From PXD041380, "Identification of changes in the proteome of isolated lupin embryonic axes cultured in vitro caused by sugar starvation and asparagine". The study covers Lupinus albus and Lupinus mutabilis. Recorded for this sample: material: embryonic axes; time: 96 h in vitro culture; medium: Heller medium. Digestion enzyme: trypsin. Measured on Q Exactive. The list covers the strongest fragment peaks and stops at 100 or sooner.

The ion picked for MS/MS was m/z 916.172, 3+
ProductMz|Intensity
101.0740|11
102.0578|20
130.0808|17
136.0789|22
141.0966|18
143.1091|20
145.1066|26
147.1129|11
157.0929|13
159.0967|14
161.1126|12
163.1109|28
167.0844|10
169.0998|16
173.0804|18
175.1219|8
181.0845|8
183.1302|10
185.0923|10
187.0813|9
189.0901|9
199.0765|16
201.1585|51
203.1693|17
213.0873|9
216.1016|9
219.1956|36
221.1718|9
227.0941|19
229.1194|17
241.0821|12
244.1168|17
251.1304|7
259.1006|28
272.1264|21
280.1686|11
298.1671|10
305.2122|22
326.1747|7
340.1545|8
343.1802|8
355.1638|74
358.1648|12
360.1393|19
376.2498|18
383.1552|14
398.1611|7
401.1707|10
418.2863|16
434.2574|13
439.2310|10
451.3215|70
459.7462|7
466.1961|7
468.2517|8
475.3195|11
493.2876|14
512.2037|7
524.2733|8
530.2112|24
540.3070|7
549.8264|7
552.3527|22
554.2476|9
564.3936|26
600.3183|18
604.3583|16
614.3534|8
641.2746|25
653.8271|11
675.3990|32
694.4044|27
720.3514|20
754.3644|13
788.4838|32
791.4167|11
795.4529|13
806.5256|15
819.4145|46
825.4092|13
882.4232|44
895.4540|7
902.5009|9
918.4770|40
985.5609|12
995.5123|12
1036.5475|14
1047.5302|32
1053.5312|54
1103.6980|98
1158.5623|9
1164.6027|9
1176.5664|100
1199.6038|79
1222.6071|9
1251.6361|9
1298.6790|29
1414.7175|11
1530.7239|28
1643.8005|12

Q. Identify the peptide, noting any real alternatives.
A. [+304.2054]-EGDNVVEEPAADIPSLLELK[+304.2054]
Match probability: 99%
Next best: none in contention

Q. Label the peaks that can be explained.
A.
1176.5664,b8+
1103.6980,y7+
355.1638,internal PAAD
451.3215,y1+
819.4145,b5+
918.4770,b6+
1047.5302,b7+
1530.7239,b12+
564.3936,y2+
305.2122,cleaved tag
552.3527,y7++
720.3514,b4+
806.5256,y4+
434.2574,b1+
1643.8005,b13+
791.4167,a5+
1158.5623,b8-H2O+
540.3070,internal PSLLE

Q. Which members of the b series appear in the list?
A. b1, b4, b5, b6, b7, b8, b12 and b13.